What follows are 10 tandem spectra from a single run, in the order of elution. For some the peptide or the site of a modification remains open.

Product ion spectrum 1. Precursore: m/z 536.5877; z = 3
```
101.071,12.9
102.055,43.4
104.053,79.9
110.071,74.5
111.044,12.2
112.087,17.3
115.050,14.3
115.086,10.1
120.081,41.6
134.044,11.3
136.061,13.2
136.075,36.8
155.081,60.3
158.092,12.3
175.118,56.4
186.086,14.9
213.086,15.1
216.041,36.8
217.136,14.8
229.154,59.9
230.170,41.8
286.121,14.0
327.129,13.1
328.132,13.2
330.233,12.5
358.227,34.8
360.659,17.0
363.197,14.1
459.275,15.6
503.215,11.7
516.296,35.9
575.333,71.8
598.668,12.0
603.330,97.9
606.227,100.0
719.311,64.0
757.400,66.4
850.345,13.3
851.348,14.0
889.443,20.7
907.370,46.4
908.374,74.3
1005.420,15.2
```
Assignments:
immonium Q 101.071
immonium M 104.053
immonium R-NH3 112.087
immonium Y 136.075
int. PG 155.081
y1-NH3 158.092
y1 175.118
immonium Y(ph) 216.041
cleaved tag 230.170
int. PGM 286.121
a1 330.233
b1 358.227
y3 363.197
b2 459.275
b3 516.296
a4 575.333
b4 603.330
y4 606.227
y5 719.311
b6 757.400
y6 850.345
y6 M+1 851.348
y7 907.370
y7 M+1 908.374
Rank 1: [+229.1629]-QTGSPGMIY[+79.9663]STR isolated at M+1 [almost certain]
Explained intensity: 71%
Neutral mass: 1606.741 Da (M+1 peak)

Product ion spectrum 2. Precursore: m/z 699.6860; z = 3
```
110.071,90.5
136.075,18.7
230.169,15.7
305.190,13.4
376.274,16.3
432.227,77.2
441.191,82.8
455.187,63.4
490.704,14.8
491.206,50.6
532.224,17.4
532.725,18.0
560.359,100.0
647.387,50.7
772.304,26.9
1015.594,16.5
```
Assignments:
immonium H 110.071
immonium Y 136.075
cleaved tag 230.169
y1 376.274
b2 432.227
b5²⁺ 455.187
b6²⁺ 490.704
b6²⁺ M+1 491.206
b7-H2O²⁺ 532.224
b7-H2O²⁺ M+1 532.725
y3 560.359
y4 647.387
b4 772.304
y8 1015.594
Rank 1: [+229.1629]-SDPY[+79.9663]HATTGPLSPSK[+229.1629] isolated at M+1 [almost certain]
Explained intensity: 86%
Neutral mass: 2096.036 Da (M+1 peak)

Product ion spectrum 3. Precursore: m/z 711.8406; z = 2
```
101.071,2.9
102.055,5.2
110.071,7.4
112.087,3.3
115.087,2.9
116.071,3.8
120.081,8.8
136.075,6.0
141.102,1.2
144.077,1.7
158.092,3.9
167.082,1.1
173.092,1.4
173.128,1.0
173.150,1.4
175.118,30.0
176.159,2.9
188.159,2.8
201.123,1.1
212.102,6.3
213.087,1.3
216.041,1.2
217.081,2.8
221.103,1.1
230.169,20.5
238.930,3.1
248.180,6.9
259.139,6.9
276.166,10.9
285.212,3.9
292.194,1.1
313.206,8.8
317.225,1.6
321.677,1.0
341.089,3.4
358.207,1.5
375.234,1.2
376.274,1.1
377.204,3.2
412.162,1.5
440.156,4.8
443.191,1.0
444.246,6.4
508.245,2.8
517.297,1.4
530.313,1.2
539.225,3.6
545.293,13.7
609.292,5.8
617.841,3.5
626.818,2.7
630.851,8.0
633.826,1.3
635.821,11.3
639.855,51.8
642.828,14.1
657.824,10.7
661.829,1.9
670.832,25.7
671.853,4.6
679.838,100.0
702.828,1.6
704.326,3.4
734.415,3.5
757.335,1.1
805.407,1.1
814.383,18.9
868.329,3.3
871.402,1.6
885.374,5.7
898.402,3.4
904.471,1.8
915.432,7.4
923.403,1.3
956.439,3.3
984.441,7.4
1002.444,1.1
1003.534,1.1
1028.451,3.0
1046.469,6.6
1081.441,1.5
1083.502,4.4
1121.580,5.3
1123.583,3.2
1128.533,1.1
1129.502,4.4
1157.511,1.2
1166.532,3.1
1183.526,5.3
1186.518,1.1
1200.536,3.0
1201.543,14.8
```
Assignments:
immonium R-NH3 112.087
immonium Y 136.075
y1-NH3 158.092
y1 175.118
immonium Y(ph) 216.041
cleaved tag 230.169
y2-NH3 259.139
y2 276.166
y3-NH3 358.207
y3 375.234
b1 377.204
int. PY[+79.9663]V 440.156
b2-CH4SO 444.246
b2 508.245
int. PY[+79.9663]VV 539.225
b3-CH4SO 545.293
b3 609.292
prec-CH4SO²⁺ 679.838
prec-H2O²⁺ 702.828
y6 814.383
b5-CH4SO 885.374
y7-NH3 898.402
y7 915.432
b6-CH4SO 984.441
y8-H2O 1028.451
y8 1046.469
b7-H2O 1129.502
Rank 1: [+229.1629]-M[+15.9949]MTPY[+79.9663]VVTR [almost certain]
Explained intensity: 49%
Neutral mass: 1421.667 Da
Specificity: one end was not made by the enzyme

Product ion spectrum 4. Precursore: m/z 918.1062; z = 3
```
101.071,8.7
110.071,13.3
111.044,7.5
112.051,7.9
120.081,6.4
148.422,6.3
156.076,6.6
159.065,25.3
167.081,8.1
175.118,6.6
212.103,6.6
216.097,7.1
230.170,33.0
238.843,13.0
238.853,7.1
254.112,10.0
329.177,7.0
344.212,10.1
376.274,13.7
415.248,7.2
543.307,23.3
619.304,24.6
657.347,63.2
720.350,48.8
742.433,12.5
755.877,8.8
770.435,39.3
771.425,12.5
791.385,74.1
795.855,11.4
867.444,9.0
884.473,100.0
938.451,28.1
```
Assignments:
immonium Q 101.071
immonium F 120.081
int. NP 212.103
int. SQ 216.097
cleaved tag 230.170
b1 344.212
y1 376.274
b2 415.248
b3 543.307
y2 619.304
b4 657.347
y3 720.350
a5 742.433
b5 770.435
y4 791.385
b6-NH3 867.444
b6 884.473
y5 938.451
Rank 1: [+229.1629]-NAQNINPSSSQNSQNFATY[+79.9663]K[+229.1629] isolated at M+1 [more likely than not]; or [+229.1629]-NAQNINPSSSQNSQN[+0.9840]FATY[+79.9663]K[+229.1629] [less likely]; or [+229.1629]-NAQNINPSSSQN[+0.9840]SQNFATY[+79.9663]K[+229.1629] [less likely]
The 1 Da shift has two readings: isotope or deamidation.
Neutral mass: 2751.297 Da (M+1 peak)

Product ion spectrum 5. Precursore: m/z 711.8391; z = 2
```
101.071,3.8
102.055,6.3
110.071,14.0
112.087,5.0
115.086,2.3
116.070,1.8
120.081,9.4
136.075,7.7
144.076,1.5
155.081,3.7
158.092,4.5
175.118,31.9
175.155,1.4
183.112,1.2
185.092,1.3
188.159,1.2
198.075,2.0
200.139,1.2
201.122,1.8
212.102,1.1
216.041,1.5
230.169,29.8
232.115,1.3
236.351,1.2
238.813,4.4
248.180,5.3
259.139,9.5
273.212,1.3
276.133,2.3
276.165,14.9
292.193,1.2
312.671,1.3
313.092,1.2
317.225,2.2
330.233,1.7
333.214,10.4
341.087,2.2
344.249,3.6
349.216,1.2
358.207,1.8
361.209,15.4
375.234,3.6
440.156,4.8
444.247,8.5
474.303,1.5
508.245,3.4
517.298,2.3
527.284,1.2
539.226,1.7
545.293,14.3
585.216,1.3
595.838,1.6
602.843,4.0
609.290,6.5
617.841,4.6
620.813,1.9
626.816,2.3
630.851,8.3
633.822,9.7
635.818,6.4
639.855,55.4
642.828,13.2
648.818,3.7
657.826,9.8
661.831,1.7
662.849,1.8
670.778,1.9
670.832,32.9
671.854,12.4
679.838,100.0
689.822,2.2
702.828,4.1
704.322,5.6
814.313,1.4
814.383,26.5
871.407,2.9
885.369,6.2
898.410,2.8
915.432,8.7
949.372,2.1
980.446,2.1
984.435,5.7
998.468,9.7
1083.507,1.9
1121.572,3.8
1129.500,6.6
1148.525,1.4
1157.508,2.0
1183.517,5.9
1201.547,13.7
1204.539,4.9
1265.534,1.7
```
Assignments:
immonium R-NH3 112.087
immonium Y 136.075
y1-NH3 158.092
y1 175.118
immonium Y(ph) 216.041
cleaved tag 230.169
y2-NH3 259.139
y2 276.165
a1 333.214
y3-NH3 358.207
b1 361.209
y3 375.234
int. PY[+79.9663]V 440.156
b2-CH4SO 444.247
y4 474.303
b2 508.245
int. PY[+79.9663]VV 539.226
b3-CH4SO 545.293
b3 609.290
prec-H3PO4²⁺ 662.849
prec-CH4SO²⁺ 679.838
prec-H2O²⁺ 702.828
y6 814.383
b5-CH4SO 885.369
y7-NH3 898.410
y7 915.432
b5 949.372
y8-CH4SO 998.468
b7-CH4SO 1083.507
b7-H2O 1129.500
Rank 1: [+229.1629]-MM[+15.9949]TPY[+79.9663]VVTR [almost certain]
Explained intensity: 53%
Neutral mass: 1421.664 Da
Specificity: one end was not made by the enzyme

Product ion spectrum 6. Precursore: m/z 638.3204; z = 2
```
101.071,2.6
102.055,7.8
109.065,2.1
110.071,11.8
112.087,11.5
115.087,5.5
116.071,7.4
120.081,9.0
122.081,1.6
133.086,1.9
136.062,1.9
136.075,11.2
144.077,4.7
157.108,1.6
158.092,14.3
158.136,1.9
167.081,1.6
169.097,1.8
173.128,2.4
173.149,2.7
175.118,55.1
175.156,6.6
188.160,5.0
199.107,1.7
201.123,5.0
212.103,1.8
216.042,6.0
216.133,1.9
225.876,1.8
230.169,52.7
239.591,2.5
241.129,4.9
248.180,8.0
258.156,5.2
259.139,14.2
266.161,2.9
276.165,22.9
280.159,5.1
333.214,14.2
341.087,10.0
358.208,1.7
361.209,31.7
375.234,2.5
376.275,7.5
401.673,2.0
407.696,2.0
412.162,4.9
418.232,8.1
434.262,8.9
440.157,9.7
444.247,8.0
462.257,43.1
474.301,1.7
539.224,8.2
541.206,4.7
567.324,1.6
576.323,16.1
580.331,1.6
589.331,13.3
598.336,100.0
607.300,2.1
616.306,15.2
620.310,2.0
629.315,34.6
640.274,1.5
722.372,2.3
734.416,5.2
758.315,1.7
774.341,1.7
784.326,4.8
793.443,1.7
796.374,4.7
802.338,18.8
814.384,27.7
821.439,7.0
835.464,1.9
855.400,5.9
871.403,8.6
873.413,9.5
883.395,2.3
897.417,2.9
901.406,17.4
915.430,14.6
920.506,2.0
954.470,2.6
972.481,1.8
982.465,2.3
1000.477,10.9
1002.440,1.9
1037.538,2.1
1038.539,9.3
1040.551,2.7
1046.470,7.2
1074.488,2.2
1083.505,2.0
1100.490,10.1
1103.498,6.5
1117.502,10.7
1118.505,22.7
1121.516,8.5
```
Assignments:
immonium R-NH3 112.087
immonium Y 136.075
y1-H2O 157.108
y1-NH3 158.092
int. VT-CO 173.128
y1 175.118
int. TP 199.107
int. VT 201.123
immonium Y(ph) 216.042
cleaved tag 230.169
y2-H2O 258.156
y2-NH3 259.139
y2 276.165
a1 333.214
int. PY[+79.9663] 341.087
y3-NH3 358.208
b1 361.209
y3 375.234
y6²⁺ 407.696
a2 434.262
int. PY[+79.9663]V 440.157
b2-H2O 444.247
b2 462.257
y4 474.301
int. PY[+79.9663]VV 539.224
int. TPY[+79.9663]V 541.206
prec-H3PO4²⁺ 589.331
prec-H2O²⁺ 629.315
int. PY[+79.9663]VVT 640.274
a4 774.341
b4-H2O 784.326
y6-H2O 796.374
b4 802.338
y6 814.384
a5 873.413
b5-H2O 883.395
y7-H2O 897.417
b5 901.406
y7 915.430
a6 972.481
b6-H2O 982.465
b6 1000.477
b7-H2O 1083.505
Rank 1: [+229.1629]-MTPY[+79.9663]VVTR [almost certain]
Explained intensity: 57%
Neutral mass: 1274.626 Da
Specificity: one end was not made by the enzyme

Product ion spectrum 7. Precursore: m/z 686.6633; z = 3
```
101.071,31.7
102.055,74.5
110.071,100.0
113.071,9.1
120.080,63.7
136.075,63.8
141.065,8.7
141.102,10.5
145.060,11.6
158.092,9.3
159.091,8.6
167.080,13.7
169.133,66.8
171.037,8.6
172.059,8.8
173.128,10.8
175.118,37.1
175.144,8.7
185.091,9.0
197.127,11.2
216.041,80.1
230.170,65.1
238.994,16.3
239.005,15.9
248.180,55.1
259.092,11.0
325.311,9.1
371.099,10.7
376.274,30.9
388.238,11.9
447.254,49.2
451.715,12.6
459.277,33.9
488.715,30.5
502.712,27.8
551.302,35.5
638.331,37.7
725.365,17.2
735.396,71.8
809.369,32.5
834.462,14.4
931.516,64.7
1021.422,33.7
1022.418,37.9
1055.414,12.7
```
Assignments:
immonium Y 136.075
y1-NH3 158.092
y1 175.118
immonium Y(ph) 216.041
cleaved tag 230.170
b2 388.238
b3 551.302
b4 638.331
b5 725.365
y7 735.396
y8 834.462
y9 931.516
b7 1055.414
Rank 1: [+229.1629]-SAYSSY[+79.9663]SAPVSSSLSVR isolated at M+1 [almost certain]
Explained intensity: 38%
Neutral mass: 2056.968 Da (M+1 peak)

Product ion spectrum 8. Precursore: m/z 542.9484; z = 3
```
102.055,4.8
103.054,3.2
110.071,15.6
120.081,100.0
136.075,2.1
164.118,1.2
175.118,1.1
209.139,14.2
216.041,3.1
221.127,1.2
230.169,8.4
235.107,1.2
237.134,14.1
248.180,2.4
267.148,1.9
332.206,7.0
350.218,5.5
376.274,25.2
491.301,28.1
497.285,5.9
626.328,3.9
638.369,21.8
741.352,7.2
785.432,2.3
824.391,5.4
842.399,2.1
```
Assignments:
immonium E 102.055
immonium H 110.071
immonium F 120.081
a2 209.139
cleaved tag 230.169
b2 237.134
b3-H2O 332.206
b3 350.218
y1 376.274
y2 491.301
b4 497.285
b5 626.328
y3 638.369
b6 741.352
y4 785.432
b7-H2O 824.391
b7 842.399
Rank 1: HVLFEDTFFDK[+229.1629] [almost certain]
Explained intensity: 94%
Neutral mass: 1625.823 Da

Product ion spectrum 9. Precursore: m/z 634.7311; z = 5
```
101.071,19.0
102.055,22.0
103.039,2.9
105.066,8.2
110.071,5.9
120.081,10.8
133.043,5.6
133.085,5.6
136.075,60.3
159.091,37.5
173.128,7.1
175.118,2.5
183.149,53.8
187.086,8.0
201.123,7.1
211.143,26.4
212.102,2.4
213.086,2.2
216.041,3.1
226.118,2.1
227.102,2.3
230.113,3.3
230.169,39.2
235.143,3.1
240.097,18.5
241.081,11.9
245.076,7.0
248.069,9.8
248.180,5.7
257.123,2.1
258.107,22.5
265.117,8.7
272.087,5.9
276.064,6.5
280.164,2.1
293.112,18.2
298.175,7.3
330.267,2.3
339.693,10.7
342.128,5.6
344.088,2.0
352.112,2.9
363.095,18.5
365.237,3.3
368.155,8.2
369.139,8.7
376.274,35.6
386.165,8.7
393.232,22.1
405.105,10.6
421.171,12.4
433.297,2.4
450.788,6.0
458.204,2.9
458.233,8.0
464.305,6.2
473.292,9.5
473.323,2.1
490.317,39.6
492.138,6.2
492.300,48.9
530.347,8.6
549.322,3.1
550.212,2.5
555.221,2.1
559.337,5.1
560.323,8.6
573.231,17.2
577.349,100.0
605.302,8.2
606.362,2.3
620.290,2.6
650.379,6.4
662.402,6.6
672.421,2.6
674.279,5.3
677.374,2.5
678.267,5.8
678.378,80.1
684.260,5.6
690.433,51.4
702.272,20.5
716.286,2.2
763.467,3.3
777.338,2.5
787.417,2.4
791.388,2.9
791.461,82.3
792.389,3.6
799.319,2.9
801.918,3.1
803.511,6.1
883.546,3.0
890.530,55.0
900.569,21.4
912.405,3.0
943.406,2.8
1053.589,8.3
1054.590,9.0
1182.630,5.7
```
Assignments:
immonium Q 101.071
immonium E 102.055
immonium C(cam) 133.043
immonium Y 136.075
immonium W 159.091
int. LS-CO 173.128
int. PL-CO 183.149
int. LS 201.123
int. PL 211.143
int. QP 226.118
int. EP 227.102
int. EQ-CO 230.113
cleaved tag 230.169
int. EQ-H2O 240.097
int. DE 245.076
int. SC[+57.0215] 248.069
int. EQ 258.107
int. YE-CO 265.117
int. C[+57.0215]D 276.064
int. PLS-H2O 280.164
int. YE 293.112
int. PLS 298.175
int. DEP 342.128
int. SC[+57.0215]D 363.095
a1 365.237
int. QEQ-H2O 368.155
y1 376.274
int. QEQ 386.165
b1 393.232
int. C[+57.0215]DE 405.105
int. YEQ 421.171
y6²⁺ 450.788
int. PLSC[+57.0215] 458.204
a2 464.305
y2-NH3 473.292
y2 490.317
int. SC[+57.0215]DE 492.138
b2 492.300
int. YEQE 550.212
y3-H2O 559.337
y3-NH3 560.323
int. PLSC[+57.0215]D 573.231
y3 577.349
a3 650.379
y4-H2O 672.421
b3 678.378
y4 690.433
int. PLSC[+57.0215]DE 702.272
a4 763.467
b4 791.461
y5 803.511
y6-NH3 883.546
b5 890.530
y6 900.569
b6 1053.589
b6 M+1 1054.590
b7 1182.630
Rank 1: [+229.1629]-YVWLVYEQEQPLSC[+57.0215]DEPILSNK[+229.1629] isolated at M+1 [highly likely]
Explained intensity: 85%
Neutral mass: 3168.619 Da (M+1 peak)

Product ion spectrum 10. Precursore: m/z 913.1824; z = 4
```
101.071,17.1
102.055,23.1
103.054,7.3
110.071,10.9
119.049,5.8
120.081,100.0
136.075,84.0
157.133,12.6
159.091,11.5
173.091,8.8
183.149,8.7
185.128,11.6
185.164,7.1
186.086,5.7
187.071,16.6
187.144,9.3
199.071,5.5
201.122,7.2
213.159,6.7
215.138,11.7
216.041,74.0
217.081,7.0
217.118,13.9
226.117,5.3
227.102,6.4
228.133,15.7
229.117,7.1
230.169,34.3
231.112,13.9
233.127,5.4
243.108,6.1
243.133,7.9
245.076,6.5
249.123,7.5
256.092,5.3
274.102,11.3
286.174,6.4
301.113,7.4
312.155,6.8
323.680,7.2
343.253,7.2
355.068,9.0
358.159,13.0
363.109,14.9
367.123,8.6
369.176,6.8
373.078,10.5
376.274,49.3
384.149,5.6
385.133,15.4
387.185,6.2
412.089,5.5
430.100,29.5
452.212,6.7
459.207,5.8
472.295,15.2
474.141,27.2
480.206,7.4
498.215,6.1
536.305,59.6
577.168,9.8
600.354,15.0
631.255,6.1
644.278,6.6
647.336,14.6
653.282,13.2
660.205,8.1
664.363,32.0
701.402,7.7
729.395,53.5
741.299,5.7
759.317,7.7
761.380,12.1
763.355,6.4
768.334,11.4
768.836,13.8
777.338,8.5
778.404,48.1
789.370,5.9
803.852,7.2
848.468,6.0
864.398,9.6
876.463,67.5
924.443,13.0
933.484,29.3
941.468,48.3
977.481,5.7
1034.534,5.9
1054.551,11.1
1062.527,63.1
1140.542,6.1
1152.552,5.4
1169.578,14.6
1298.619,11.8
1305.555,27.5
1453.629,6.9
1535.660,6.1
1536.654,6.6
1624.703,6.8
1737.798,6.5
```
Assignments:
immonium Q 101.071
immonium E 102.055
immonium F 120.081
immonium Y 136.075
int. AI-CO 157.133
int. TA 173.091
int. AI 185.128
int. IV-CO 185.164
int. QG 186.086
int. GE 187.071
int. TL-CO 187.144
int. DT-H2O 199.071
int. DI-CO 201.122
int. IV 213.159
int. TL 215.138
immonium Y(ph) 216.041
int. DT 217.081
int. VQ 228.133
int. DI 229.117
cleaved tag 230.169
int. FT-H2O 231.112
int. NQ 243.108
int. LE 243.133
int. ED 245.076
int. FT 249.123
int. GDT-H2O 256.092
int. GDT 274.102
int. TAI 286.174
int. QGD 301.113
b1 343.253
int. EY[+79.9663]-H2O 355.068
int. LED 358.159
int. EY[+79.9663] 373.078
y1 376.274
int. GDTL 387.185
int. GEY[+79.9663]-H2O 412.089
int. GEY[+79.9663] 430.100
int. DTLE 459.207
b2 472.295
y2 536.305
int. FGEY[+79.9663] 577.168
b3 600.354
y3-NH3 647.336
y3 664.363
a4 701.402
b4 729.395
y4-NH3 761.380
y4 778.404
a5 848.468
b5 876.463
y5-NH3 924.443
b6 933.484
y5 941.468
a7 1034.534
y6 1054.551
b7 1062.527
y7-NH3 1152.552
y7 1169.578
y8 1298.619
b8 1305.555
b10-H2O 1535.660
b10-NH3 1536.654
b11 1624.703
b12 1737.798
Rank 1: [+229.1629]-LEQEFGEY[+79.9663]FTAIVQGDTLEDIYNQC[+57.0215]K[+229.1629] isolated at M+1 [highly likely]; or [+229.1629]-LEQEFGEY[+79.9663]FTAIVQ[+0.9840]GDTLEDIYNQC[+57.0215]K[+229.1629] [less likely]
The 1 Da shift has two readings: isotope or deamidation.
Explained intensity: 80%
Neutral mass: 3648.700 Da (M+1 peak)

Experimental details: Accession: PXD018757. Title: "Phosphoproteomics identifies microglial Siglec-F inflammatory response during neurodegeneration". Organism of origin: Mus musculus. Conditions of this sample: method: TMT labelled, phosphopeptide enrichment, LC-MS/MS; extract: phosphotyrosine enrichment. The digestion used trypsin. Fragmented by HCD.